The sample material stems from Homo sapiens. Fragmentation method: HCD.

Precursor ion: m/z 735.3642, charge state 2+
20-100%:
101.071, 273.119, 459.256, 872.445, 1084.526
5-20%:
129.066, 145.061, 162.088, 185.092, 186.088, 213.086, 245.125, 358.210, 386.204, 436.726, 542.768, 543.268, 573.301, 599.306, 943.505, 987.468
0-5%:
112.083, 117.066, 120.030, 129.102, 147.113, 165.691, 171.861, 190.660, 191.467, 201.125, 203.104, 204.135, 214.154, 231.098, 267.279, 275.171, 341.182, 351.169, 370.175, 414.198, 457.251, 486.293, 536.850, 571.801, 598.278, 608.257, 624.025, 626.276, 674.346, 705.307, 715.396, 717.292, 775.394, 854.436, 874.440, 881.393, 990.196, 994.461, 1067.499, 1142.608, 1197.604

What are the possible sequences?
SGQLPDPTTNPSAGK
Reliability: firm, 99%
Other contenders: none in contention

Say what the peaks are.
101.071	immonium Q
117.066	a2
129.066	int(AG)
129.102	y1-H2O
145.061	b2
147.113	y1
185.092	int(PS)
186.088	int(GQ)
203.104	int(TT)
204.135	y2
213.086	int(PD)
245.125	a3
273.119	b3
275.171	y3
358.210	a4
370.175	int(NPSA)
386.204	b4
414.198	int(PTTN)
436.726	y9²⁺
459.256	y5
542.768	y11²⁺
543.268	y11²⁺ isotope
573.301	y6
598.278	b6
599.306	y12²⁺
626.276	int(PDPTTN)
674.346	y7
775.394	y8
854.436	y9-H2O
872.445	y9
987.468	y10
994.461	b10-NH3
1067.499	y11-NH3
1084.526	y11
1197.604	y12

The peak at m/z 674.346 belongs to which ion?
Peak m/z 674.346 -> y7: the last 7 residues (TNPSAGK), charge 1+.

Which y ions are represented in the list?
y1, y2, y3, y5, y6, y7, y8, y9, y10, y11 and y12.

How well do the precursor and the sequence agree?
Expected m/z 735.3652; deviation -1.3 ppm.